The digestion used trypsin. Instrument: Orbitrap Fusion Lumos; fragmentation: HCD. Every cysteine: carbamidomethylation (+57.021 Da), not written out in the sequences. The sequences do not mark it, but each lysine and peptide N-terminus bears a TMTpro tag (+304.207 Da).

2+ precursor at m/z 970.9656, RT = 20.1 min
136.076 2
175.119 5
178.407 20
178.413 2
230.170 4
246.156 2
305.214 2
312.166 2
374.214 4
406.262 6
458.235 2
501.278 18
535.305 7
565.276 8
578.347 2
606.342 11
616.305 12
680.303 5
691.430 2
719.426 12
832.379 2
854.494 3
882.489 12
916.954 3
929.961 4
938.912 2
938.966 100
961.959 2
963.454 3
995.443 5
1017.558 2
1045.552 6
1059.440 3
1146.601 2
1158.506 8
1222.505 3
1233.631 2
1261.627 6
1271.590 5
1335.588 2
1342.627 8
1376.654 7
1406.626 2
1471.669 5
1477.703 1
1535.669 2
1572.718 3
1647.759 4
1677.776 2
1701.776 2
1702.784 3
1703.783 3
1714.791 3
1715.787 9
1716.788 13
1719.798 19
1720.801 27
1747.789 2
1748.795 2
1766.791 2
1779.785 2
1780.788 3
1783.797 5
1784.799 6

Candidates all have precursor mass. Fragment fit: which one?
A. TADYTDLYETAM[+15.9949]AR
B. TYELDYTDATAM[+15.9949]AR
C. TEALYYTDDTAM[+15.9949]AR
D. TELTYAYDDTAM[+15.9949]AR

The answer is TEALYYTDDTAM[+15.9949]AR, option C. Looking at matched b and y ions, we get 8 for A, 8 for B, 19 for C and 13 for D.

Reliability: very strong
Assignments:
175.119	y1
246.156	y2
565.276	y5
680.303	y6
1059.440	y9
1222.505	y10
1335.588	y11
1406.626	y12
1535.669	y13
406.262	b1
535.305	b2
606.342	b3
719.426	b4
882.489	b5
1045.552	b6
1146.601	b7
1261.627	b8
1376.654	b9
1477.703	b10
501.278	y5-CH4SO
616.305	y6-CH4SO
832.379	y8-CH4SO
995.443	y9-CH4SO
1158.506	y10-CH4SO
1271.590	y11-CH4SO
1342.627	y12-CH4SO
1471.669	y13-CH4SO
1677.776	b12-H2O
1748.795	b13-H2O
578.347	a3
691.430	a4
854.494	a5
1017.558	a6
1233.631	a8
938.966	parent-CH4SO²⁺
961.959	parent-H2O²⁺
136.076	imm(Y)
305.214	tag ion